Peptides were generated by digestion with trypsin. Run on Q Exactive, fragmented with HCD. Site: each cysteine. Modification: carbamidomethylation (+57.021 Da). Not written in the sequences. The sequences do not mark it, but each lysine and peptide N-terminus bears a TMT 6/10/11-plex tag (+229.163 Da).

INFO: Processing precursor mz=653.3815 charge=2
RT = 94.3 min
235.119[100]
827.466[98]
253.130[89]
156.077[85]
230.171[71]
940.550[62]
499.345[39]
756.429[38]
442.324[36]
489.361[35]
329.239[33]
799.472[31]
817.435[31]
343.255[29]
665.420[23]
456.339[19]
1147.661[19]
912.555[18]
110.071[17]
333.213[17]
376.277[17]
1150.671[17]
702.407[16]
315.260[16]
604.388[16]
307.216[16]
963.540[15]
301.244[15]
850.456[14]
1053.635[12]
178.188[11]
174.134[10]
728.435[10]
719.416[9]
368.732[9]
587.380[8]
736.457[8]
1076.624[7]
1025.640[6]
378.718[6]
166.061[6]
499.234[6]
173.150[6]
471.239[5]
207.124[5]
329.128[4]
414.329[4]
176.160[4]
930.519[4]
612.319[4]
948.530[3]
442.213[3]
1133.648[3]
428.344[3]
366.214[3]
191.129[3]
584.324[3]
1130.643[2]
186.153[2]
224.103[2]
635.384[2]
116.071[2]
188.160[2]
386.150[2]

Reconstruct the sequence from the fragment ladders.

Taking the precursor at m/z 653.3815 with its charge of 2+, we get a neutral mass of 1304.748 Da.

From the C-terminus, the y series, with water plus one proton (19.018) as its origin:
y1 156.077: +137.059 = H
y2 253.130: +97.053 = P
y3 366.214: +113.084 = L/I
The gap from the last y ion to the whole peptide (MH+) is 939.54, which corresponds to a gap, not read here

b series, read from the N-terminus, starting from a proton (1.007):
b1 329.239: +328.232 = V with the terminal +229.16
b2 442.324: +113.085 = L/I
b3 499.345: +57.021 = G
b5 756.429: +257.084 = tentatively C(+57.02) + P, or E + Q, order unknown
b6 827.466: +71.037 = A
b7 940.550: +113.084 = L/I
b8 1053.635: +113.085 = L/I
Difference between MH+ less water and the last b ion: 234.11 = tentatively A + Y, or F + S, or H + P, order unknown

Together the steps give VLG[257.084]ALLPH, with each open stretch written as its mass. Leu and Ile weigh the same, so both are written L.

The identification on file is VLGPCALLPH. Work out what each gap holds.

Gap 257.084 -> PC(cam) (257.083)
Calculated mass 1304.748 Da; observed 1304.748 Da.

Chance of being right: 0.99
Fragment ions: 110.071: imm(H), 156.077: y1, 230.171: tag ion, 235.119: y2-H2O, 253.130: y2, 301.244: a1, 329.128: int PCA, 329.239: b1, 366.214: y3, 386.150: int GPCA, 414.329: a2, 442.213: int PCAL, 442.324: b2, 499.345: b3, 728.435: a5, 756.429: b5, 799.472: a6, 827.466: b6, 912.555: a7, 940.550: b7, 1025.640: a8, 1053.635: b8